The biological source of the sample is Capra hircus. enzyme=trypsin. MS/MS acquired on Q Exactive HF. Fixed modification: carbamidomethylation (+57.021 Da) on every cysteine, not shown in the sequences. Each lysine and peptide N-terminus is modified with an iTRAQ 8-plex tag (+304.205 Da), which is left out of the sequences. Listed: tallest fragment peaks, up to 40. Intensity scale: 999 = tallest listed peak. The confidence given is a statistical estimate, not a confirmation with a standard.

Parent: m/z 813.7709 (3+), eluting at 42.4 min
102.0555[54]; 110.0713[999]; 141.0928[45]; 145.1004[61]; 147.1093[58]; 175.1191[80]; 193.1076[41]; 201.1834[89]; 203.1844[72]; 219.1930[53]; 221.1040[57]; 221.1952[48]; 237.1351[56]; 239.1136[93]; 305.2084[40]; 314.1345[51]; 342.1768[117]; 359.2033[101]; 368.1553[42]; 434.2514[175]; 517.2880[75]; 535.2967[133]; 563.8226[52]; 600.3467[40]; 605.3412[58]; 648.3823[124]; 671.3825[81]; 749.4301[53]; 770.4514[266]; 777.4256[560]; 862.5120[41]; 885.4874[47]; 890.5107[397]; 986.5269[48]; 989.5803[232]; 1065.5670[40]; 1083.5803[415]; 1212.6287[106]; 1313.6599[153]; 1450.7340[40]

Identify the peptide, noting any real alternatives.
{"ETIELVHTEPTDVAQLPSR": "99%"}

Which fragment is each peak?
[(102.06, "imm. E"), (110.07, "imm. H"), (175.12, "y1"), (221.10, "internal HT-H2O"), (237.14, "internal VH"), (239.11, "internal HT"), (314.13, "internal PTD"), (342.18, "y3-NH3"), (359.20, "y3"), (368.16, "internal HTE"), (434.25, "b1"), (517.29, "b2-H2O"), (535.30, "b2"), (563.82, "b7++"), (600.35, "y5"), (605.34, "b8-H2O++"), (648.38, "b3"), (671.38, "y6"), (749.43, "a4"), (770.45, "y7"), (777.43, "b4"), (862.51, "a5"), (885.49, "y8"), (890.51, "b5"), (986.53, "y9"), (989.58, "b6"), (1065.57, "y10-H2O"), (1083.58, "y10"), (1212.63, "y11"), (1313.66, "y12"), (1450.73, "y13")]